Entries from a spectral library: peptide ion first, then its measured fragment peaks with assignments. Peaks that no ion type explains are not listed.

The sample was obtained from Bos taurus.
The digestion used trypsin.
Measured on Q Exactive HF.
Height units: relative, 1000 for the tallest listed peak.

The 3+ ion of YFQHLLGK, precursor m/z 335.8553
(84.045, 37) = imm Q-NH3
(84.081, 203) = imm K-NH3
(86.097, 259) = imm L/I
(101.071, 24) = imm Q
(110.071, 157) = imm H
(120.081, 750) = imm F
(129.102, 174) = y1-H2O
(130.086, 90) = y1-NH3
(136.076, 1000) = imm Y
(147.113, 132) = y1
(186.123, 44) = y2-H2O
(204.134, 199) = y2
(223.156, 20) = int HL-CO
(251.150, 88) = int HL
(266.124, 19) = int QH
(276.135, 45) = int FQ
(283.144, 80) = a2
(284.185, 35) = y5²⁺
(317.218, 94) = y3
(339.704, 104) = y6-NH3²⁺
(379.209, 26) = int QHL
(413.191, 52) = int FQH
(421.745, 61) = y7²⁺
(430.300, 69) = y4
(526.279, 23) = int FQHL
(567.365, 109) = y5
Chance of being right: 0.99